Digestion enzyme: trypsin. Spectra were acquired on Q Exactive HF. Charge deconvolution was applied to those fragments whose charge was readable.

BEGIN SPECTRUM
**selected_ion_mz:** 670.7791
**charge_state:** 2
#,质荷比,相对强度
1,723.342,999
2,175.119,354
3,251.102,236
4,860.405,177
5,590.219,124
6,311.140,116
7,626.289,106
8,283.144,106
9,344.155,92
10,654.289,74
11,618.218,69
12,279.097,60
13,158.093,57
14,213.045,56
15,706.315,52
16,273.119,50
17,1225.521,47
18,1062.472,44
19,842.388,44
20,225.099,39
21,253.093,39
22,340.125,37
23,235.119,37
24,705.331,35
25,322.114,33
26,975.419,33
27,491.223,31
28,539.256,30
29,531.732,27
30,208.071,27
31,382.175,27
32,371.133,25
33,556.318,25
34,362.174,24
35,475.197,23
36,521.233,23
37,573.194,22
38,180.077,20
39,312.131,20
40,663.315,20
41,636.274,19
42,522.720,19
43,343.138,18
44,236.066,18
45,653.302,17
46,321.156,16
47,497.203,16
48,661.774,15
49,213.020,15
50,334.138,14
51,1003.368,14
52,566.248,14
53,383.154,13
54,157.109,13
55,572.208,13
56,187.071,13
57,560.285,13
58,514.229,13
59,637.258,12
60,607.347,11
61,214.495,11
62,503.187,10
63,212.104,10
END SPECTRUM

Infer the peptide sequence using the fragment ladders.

A precursor at m/z 670.7791 with charge 2+ means a neutral mass of 1339.544 Da.

y series, read from the C-terminus, starting from water plus a proton (19.018):
y1 175.119: +156.101 = R
y? 539.256: +364.137 = an unread stretch
y? 626.289: +87.033 = S
y? 723.342: +97.053 = P
y? 860.405: +137.063 = H
y? 975.419: +115.014 = D
y? 1225.521: +250.102 = maybe S + Y; order not shown
Difference between MH+ and the last y ion: 115.03 = D

We read the b series from the N-terminus, starting from a proton (1.007):
b2 279.097: +278.090 = maybe D + Y, or F + M, or M + M(+15.99); order not shown
b? 618.218: +339.121 = an unread stretch
b? 1003.368: +385.150 = an unread stretch
Whole peptide (MH+, less water) minus the last b ion: 319.17 = maybe R + Y; order not shown

Given the precursor mass, the b ion at 279.097 and the y ion at 1225.521 break bonds that are 163.06 apart: Y
Given the precursor mass, the b ion at 279.097 and the y ion at 975.419 break bonds that are 87.04 apart: S
Given the precursor mass, the b ion at 1003.368 and the y ion at 539.256 break bonds that are 201.07 apart: maybe N + S; order not shown
Given the precursor mass, the b ion at 1003.368 and the y ion at 175.119 break bonds that are 163.07 apart: Y

So far the sequence reads DYSDHPS(201.07 Da)YR, with masses in place of the unread parts.

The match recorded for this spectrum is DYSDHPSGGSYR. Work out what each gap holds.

GGS accounts for the 201.07 gap (calc. 201.075).
Its calculated mass is 1339.543 Da, and the precursor gives 1339.544.

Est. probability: 99%
Annotated peaks:
723.34: y_7
175.12: y_1
251.10: a_2
860.41: y_8
590.22: a_5
626.29: y_6
618.22: b_5
279.10: b_2
158.09: y_1-NH3
706.32: y_7-NH3
1225.52: y_11
842.39: y_8-H2O
225.10: DH-CO internal
253.09: DH internal
340.13: SDH internal
235.12: HP internal
705.33: y_7-H2O
322.11: SDH-H2O internal
975.42: y_9
539.26: y_5
531.73: y_10++
362.17: y_7++
321.16: y_2-NH3
661.77: precursor-H2O++
1003.37: b_10
157.11: y_1-H2O
503.19: YSDH internal